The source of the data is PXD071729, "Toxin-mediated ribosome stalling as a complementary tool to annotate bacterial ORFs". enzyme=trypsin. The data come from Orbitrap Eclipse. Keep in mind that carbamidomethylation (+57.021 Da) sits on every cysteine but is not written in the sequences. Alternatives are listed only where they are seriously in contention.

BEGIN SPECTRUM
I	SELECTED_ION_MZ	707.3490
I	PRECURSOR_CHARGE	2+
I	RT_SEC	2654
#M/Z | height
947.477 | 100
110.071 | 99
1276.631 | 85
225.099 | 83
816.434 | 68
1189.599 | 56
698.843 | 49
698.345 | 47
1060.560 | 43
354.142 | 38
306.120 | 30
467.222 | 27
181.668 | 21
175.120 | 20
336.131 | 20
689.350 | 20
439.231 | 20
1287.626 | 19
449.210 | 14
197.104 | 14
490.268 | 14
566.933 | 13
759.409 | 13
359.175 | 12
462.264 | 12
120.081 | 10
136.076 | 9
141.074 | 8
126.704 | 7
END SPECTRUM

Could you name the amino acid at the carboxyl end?
R = arginine.

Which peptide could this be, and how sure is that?
HSEIMGTINQQR (prob. 0.99)

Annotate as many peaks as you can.
imm(H) (110.071), y1 (175.120), a2 (197.104), b2 (225.099), b3-H2O (336.131), b3 (354.142), a4 (439.231), b4-H2O (449.210), b4 (467.222), p-H2O 2+ (698.345), p-NH3 2+ (698.843), y6 (759.409), y7 (816.434), y8 (947.477), y9 (1060.560), y10 (1189.599), y11 (1276.631)

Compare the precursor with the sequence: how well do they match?
The deviation from the calculated m/z of 707.3488 is +0.3 ppm.